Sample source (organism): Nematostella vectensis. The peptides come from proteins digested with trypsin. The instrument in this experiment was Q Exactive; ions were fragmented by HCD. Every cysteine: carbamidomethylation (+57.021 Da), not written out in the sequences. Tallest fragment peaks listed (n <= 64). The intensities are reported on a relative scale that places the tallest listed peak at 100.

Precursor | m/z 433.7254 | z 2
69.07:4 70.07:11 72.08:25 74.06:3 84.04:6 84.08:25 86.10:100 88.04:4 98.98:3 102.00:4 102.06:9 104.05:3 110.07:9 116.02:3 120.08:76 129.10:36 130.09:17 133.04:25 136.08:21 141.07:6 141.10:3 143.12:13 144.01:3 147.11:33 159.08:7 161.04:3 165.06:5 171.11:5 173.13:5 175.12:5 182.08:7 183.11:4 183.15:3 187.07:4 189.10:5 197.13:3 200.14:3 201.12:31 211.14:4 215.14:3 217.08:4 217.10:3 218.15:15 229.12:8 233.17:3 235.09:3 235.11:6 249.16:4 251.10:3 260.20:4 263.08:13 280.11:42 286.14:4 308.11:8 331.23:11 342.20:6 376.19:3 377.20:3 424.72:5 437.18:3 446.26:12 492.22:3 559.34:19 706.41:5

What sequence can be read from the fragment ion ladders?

The precursor m/z of 433.7254 at charge 2+ translates to a neutral mass of 865.436 Da.

y ions, from the C-terminus, starting at water plus a proton (19.018):
y1 147.11: +128.09 = K
y2 218.15: +71.04 = A
y3 331.23: +113.08 = L/I
y4 446.26: +115.03 = D
y5 559.34: +113.08 = L/I
y6 706.41: +147.07 = F
MH+ minus the last y ion: 160.03 = C(+57.02)

The matched sequence, CFIDLAK, has a theoretical mass of 865.437 Da. These steps cannot tell L from I.

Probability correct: 0.99
Assignments: y1 (147.11), y2 (218.15), y3 (331.23), y4 (446.26), y5 (559.34), y6 (706.41), b2 (308.11), y1-H2O (129.10), y1-NH3 (130.09), y2-H2O (200.14), y2-NH3 (201.12), a1 (133.04), a2 (280.11), precursor-H2O 2+ (424.72), int. ID (229.12), int. IDL (342.20), int. FID (376.19), imm(K-NH3) (84.08), imm(L/I) (86.10), imm(D) (88.04), imm(F) (120.08)